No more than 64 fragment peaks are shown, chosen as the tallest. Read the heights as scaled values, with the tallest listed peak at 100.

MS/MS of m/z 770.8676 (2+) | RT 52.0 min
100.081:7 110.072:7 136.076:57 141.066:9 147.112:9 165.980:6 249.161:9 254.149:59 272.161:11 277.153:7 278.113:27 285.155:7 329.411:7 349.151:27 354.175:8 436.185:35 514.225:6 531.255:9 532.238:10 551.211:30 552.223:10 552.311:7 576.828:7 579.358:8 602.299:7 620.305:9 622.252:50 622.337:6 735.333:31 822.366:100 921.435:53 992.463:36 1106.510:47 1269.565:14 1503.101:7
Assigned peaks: 136.076 [Imm-Y]; 141.066 [b2-H2O]; 147.112 [y1]; 249.161 [int IY-CO]; 254.149 [b3-H2O]; 272.161 [b3]; 277.153 [int IY]; 278.113 [int YN]; 285.155 [int NAV]; 349.151 [int YNA]; 436.185 [y3]; 531.255 [b5-H2O]; 532.238 [b5-NH3]; 551.211 [y4]; 602.299 [b6-H2O]; 620.305 [b6]; 622.252 [y5]; 735.333 [y6]; 822.366 [y7]; 921.435 [y8]; 992.463 [y9]; 1106.510 [y10]; 1269.565 [y11]
Match: ASIYNAVSLADC[Carbamidomethyl]EK [0.99]
Modified residues: carbamidomethylation on C12
Error: -2.1 ppm
Cleavages seen: 10 of 13
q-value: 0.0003
Taxon: Bacillus amyloliquefaciens
Precursor neutral mass: 1539.721 Da

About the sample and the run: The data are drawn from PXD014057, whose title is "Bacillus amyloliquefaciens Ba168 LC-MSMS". Sample source (organism): Bacillus amyloliquefaciens. Sample details: strain: Ba168 (CGMCC 6462); material: culture supernatant proteins; medium: inorganic nitrogen medium (glucose, ammonium sulfate); time: 72 h; extract: ammonium sulfate precipitate, tryptic digest. Protease for the digest: trypsin. The instrument was Q Exactive.